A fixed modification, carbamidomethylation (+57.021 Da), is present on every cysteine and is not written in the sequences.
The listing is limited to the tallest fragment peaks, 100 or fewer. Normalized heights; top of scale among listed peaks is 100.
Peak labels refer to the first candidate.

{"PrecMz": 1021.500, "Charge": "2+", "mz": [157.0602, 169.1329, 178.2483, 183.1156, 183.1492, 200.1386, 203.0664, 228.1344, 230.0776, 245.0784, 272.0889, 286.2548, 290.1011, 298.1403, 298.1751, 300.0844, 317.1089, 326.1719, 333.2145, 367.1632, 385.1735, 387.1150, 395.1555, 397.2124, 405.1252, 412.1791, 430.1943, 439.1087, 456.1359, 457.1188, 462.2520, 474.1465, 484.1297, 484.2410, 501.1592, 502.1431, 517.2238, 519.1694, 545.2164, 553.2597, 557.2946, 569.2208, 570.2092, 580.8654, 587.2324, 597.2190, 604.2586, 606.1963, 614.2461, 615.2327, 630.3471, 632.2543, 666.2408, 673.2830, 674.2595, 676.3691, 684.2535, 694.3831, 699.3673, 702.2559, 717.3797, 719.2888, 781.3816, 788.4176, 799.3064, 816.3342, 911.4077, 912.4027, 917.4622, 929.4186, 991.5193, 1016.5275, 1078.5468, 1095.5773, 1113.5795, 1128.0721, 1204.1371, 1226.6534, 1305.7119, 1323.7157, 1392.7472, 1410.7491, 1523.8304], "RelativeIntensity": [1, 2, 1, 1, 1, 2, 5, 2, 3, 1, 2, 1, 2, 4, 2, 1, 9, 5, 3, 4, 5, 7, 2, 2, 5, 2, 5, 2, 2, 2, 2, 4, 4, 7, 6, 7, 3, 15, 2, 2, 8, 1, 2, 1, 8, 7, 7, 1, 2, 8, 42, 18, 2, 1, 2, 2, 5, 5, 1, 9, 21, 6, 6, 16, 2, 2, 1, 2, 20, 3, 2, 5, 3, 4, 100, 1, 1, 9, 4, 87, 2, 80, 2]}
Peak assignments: 333.2145: y3 +SVK | 462.2520: y4 +E | 630.3471: y6 +PA | 717.3797: y7 +S | 788.4176: y8 +A | 917.4622: y9 +E | 1016.5275: y10 +V | 1113.5795: y11 +P | 557.2946: y11 2+ | 1226.6534: y12 +L | 1323.7157: y13 +P | 1410.7491: y14 +S | 1523.8304: y15 +I | 203.0664: b2 +SD | 290.1011: b3 +S | 405.1252: b4 +D | 519.1694: b5 +N | 632.2543: b6 +I | 719.2888: b7 +S | 816.3342: b8 +P | 929.4186: b9 +L | 699.3673: y7-H2O | 1095.5773: y11-H2O | 1305.7119: y13-H2O | 1392.7472: y14-H2O | 272.0889: b3-H2O | 387.1150: b4-H2O | 501.1592: b5-H2O | 502.1431: b5-NH3 | 614.2461: b6-H2O | 615.2327: b6-NH3 | 702.2559: b7-NH3 | 799.3064: b8-NH3 | 911.4077: b9-H2O | 912.4027: b9-NH3 | 604.2586: a6 | 200.1386: internal NI-CO | 228.1344: internal NI | 230.0776: internal DN | 298.1403: internal PAE | 298.1751: internal ISP | 317.1089: internal SDN | 326.1719: internal PVE | 385.1735: internal EASP | 430.1943: internal SDNI | 484.2410: internal PVEAS
Match: SDSDNISPLPVEASPAESVK
Conf.: high
Theoretical neutral mass: 2040.9851 Da
Share of listed intensity explained: 86%
Bond coverage: 15 of 19
Taxon: Trichoplusia ni
Measured neutral mass: 2040.985 Da
Residues whose order the peaks leave open: S1-D2, P15-A16, S18-K20

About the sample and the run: Species listed for the study: Spodoptera frugiperda and Trichoplusia ni. Proteins were digested with trypsin. Peaks come from MaxQuant's processed lists, in which most multiply charged fragments are given as 1+.